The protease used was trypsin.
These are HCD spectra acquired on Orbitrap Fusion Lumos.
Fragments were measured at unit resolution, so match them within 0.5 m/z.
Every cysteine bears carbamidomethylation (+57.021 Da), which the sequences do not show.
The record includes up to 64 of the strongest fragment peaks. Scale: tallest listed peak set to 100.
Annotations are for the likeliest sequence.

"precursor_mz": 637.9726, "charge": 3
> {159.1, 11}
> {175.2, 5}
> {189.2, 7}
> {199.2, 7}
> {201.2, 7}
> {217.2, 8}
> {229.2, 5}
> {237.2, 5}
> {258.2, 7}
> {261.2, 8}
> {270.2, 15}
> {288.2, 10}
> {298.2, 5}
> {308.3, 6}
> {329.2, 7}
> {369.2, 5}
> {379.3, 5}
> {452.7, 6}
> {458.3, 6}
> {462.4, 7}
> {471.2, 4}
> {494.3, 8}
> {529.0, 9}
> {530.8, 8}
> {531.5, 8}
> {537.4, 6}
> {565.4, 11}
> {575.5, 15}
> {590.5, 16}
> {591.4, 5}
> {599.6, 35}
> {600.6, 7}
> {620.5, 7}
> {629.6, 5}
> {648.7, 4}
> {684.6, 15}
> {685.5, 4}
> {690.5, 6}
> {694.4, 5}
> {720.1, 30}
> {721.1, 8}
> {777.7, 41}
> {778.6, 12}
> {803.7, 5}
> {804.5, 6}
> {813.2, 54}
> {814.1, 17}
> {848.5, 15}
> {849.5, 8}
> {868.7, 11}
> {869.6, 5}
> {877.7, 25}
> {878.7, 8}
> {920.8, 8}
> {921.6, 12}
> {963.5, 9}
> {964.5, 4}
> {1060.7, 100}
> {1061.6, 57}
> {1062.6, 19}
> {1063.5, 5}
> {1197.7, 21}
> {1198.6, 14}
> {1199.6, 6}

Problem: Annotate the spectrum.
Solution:
175.2	y1 +R
462.4	y4 +SSL
575.5	y5 +L
690.5	y6 +D
848.5	y8 +AS
963.5	y9 +D
1060.7	y10 +P
530.8	y10^2
1197.7	y11 +H
599.6	y11^2
684.6	y13^2 +AV
720.1	y14^2 +A
777.7	y15^2 +D
877.7	y17^2 +EA
920.8	y18^2 +S
159.1	b2 +AS
288.2	b3 +E
590.5	y11-H2O^2
868.7	y17-H2O^2
270.2	b3-H2O or y2-H2O
813.2	y16^2 or b17^2
849.5	y8 isotope
964.5	y9 isotope
1061.6	y10 isotope
1198.6	y11 isotope

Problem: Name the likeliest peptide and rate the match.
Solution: ASEADAAVHPDASDLSSLR 99%